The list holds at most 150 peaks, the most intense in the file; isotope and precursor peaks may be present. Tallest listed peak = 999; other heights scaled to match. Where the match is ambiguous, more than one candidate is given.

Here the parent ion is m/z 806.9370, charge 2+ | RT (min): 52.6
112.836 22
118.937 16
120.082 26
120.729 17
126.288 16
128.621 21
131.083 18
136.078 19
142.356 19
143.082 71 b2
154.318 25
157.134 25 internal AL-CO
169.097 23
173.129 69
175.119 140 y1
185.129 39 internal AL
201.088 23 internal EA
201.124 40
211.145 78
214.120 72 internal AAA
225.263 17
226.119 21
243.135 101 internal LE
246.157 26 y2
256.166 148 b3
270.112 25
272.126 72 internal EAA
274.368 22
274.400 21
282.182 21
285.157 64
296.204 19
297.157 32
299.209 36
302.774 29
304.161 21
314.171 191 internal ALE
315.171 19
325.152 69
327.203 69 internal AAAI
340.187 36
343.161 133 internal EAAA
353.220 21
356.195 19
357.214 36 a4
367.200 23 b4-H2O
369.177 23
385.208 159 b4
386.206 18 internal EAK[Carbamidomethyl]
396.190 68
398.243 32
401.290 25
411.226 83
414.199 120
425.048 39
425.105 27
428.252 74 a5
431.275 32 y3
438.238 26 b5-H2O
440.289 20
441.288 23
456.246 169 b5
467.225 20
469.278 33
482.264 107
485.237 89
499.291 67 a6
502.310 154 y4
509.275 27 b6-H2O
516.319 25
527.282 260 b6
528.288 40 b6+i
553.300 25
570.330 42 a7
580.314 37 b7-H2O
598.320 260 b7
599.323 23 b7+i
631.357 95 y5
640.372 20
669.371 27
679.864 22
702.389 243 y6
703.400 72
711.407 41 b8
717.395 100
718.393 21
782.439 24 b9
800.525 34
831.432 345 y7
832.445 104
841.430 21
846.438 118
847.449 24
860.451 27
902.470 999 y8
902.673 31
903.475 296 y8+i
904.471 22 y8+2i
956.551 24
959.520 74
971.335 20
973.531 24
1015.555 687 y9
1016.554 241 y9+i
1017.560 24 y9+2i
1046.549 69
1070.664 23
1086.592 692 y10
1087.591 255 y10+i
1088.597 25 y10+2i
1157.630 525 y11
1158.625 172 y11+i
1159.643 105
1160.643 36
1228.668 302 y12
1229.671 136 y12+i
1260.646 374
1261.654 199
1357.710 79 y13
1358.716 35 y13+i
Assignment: AALEAAAIAEAEAK[Carbamidomethyl]AR
ID confidence: 90%
Also possible: none close
Precursor mass error: +0.9 ppm
Matched intensity: 71%
Precursor neutral mass: 1611.859 Da

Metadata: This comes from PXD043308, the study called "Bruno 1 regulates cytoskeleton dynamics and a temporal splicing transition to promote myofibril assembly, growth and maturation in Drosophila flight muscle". Sample organism: Drosophila melanogaster. Experimental condition: material: flight muscle. The digestion used trypsin. MS2 spectra: HCD, acquired on Q Exactive HF.